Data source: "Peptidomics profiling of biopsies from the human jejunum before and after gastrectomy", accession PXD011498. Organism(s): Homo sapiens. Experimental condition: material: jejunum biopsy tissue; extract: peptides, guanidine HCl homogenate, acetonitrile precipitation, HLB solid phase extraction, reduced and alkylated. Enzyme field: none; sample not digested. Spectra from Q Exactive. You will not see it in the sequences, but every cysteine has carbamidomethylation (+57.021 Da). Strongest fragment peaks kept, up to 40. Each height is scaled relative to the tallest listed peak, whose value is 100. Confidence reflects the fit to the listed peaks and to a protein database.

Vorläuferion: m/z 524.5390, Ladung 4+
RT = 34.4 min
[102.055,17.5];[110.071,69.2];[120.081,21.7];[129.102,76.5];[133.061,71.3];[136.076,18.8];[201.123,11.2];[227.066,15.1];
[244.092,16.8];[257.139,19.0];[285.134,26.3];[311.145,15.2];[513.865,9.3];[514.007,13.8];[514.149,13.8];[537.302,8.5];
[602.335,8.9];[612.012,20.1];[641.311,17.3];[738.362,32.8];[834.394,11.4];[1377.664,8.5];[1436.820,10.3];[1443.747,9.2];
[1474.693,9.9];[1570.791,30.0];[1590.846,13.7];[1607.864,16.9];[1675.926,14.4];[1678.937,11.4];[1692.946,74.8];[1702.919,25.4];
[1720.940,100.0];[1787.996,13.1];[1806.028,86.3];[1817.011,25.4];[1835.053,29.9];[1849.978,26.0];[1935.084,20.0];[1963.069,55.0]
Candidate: HFLLNRPKEEKSQLLEN (0.90)
Modified residues: none
Monoisotopic mass: 2094.1222 Da
Mass error: +2.2 ppm
Bond coverage: 5 of 16
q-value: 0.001
Organism: Homo sapiens
Observed mass: 2094.127 Da
Interpreted peaks: b14 = 1720.94; a14 = 1692.95; y1 = 133.06; imm H = 110.07; b16 = 1963.07; b2 = 285.13; b15-NH3 = 1817.01; b14-H2O = 1702.92; imm F = 120.08; b15^3+ = 612.01; a16 = 1935.08; a2 = 257.14; imm E = 102.06; b13 = 1607.86; y2-H2O = 244.09; b13-NH3 = 1590.85